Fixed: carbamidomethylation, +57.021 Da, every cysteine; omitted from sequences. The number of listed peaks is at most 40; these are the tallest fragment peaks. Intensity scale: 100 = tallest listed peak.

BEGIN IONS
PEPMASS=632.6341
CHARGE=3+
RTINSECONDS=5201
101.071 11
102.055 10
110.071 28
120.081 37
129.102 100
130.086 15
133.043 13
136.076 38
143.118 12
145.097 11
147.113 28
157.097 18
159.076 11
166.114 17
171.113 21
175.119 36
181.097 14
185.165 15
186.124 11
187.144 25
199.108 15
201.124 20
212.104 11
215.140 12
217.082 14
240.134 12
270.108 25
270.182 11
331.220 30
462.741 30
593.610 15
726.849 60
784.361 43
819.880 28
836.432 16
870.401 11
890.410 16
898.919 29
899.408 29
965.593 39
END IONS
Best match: VGTADGNEIDTMFVDRR
Conf.: 99%
Mods: none
Elemental formula: C78H126N24O29S
Cleavages seen: 8 of 16
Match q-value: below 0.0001
Neutral mass: 1894.880 Da
Residues whose order the peaks leave open: G6-D10, T11-D15
Ion assignments: 102.055 Imm-E | 120.081 Imm-F | 129.102 a2 | 157.097 b2 | 159.076 int(GT) | 166.114 y2^2 | 175.119 y1 | 217.082 int(DT) | 240.134 b3-H2O | 331.220 y2 | 462.741 y7^2 | 726.849 y12^2 | 784.361 y13^2 | 819.880 y14^2 | 870.401 y15^2 | 890.410 y16-NH3^2 | 898.919 y16^2

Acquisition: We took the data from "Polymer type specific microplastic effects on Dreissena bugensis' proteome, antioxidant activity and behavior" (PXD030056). organism=Dreissena rostriformis bugensis. Recorded for this sample: material: digestive gland. Proteins were digested with trypsin. These spectra were measured on Q Exactive HF-X.